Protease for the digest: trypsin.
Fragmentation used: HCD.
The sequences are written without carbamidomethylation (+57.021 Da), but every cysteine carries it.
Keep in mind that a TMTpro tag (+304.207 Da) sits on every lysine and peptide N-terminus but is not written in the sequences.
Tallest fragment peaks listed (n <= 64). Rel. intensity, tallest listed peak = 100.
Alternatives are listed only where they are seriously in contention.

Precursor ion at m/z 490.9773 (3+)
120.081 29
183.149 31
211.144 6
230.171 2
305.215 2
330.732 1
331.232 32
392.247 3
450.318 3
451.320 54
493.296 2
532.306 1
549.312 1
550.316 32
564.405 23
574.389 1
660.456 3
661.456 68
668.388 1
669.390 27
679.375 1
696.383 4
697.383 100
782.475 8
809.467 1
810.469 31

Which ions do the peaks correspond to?
451.320 (y(1)+ +K), 564.405 (y(2)+ +I), 661.456 (y(3)+ +P), 331.232 (y(3)++), 392.247 (b(1)+ +S), 493.296 (b(2)+ +T), 550.316 (b(3)+ +G), 697.383 (b(4)+ +F), 810.469 (b(5)+ +I), 532.306 (b(3)-H2O+), 679.375 (b(4)-H2O+), 669.390 (a(4)+), 782.475 (a(5)+), 183.149 (int IP-CO), 211.144 (int IP), 120.081 (imm. F), 305.215 (intact tag)

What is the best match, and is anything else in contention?
STGFIPIK
Chance of being right: 99%
Other possibilities: none found

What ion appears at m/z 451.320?
It is y(1)+ at m/z 451.320: the last residue (K), charge 1+.

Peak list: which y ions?
y1, y2 and y3.

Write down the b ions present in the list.
b1, b2, b3, b4 and b5.

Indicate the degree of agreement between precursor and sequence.
m/z (calc) = 490.9774; error = -0.2 ppm.